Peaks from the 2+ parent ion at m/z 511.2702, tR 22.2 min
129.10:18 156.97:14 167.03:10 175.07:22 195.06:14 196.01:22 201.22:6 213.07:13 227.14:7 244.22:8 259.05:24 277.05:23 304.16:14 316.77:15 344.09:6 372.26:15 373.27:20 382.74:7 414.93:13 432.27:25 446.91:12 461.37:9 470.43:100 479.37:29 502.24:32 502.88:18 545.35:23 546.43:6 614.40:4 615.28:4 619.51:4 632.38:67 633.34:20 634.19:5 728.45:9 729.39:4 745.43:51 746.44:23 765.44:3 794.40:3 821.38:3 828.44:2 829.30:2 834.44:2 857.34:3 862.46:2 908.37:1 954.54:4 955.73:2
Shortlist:
* EM[Oxidation]ISLKER (99%)
Elemental formula: C42H76N12O15S
Precursor error: -1.5 ppm
Explained intensity: 55%
Species: Mus musculus
Order taken from the database: none
What each peak is: 175.07 (y(1)) | 259.05 (b(2)-H2O) | 277.05 (b(2)) | 304.16 (y(2)) | 316.77 (y(5)²⁺) | 372.26 (b(3)-H2O) | 373.27 (y(6)²⁺) | 432.27 (y(3)) | 446.91 (y(7)²⁺) | 502.24 (parent-H2O²⁺) | 545.35 (y(4)) | 546.43 (y(4) 13C) | 614.40 (y(5)-H2O) | 632.38 (y(5)) | 633.34 (y(5) 13C) | 728.45 (y(6)-NH3) | 729.39 (y(6)-NH3 13C) | 745.43 (y(6)) | 746.44 (y(6) 13C)

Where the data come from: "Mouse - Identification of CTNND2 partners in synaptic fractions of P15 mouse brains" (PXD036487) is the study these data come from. Species of origin: Mus musculus. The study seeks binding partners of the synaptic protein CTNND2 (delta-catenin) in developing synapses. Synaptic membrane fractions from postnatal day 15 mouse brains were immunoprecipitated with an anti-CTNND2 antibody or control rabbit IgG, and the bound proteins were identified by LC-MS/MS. Sample conditions: strain: Swiss; material: brain synaptic membrane fraction; time: postnatal day 15. Proteins were subjected to digestion with trypsin. MS/MS on Orbitrap Fusion, fragmentation by HCD. Fragments were measured at unit resolution, so match them within 0.5 m/z.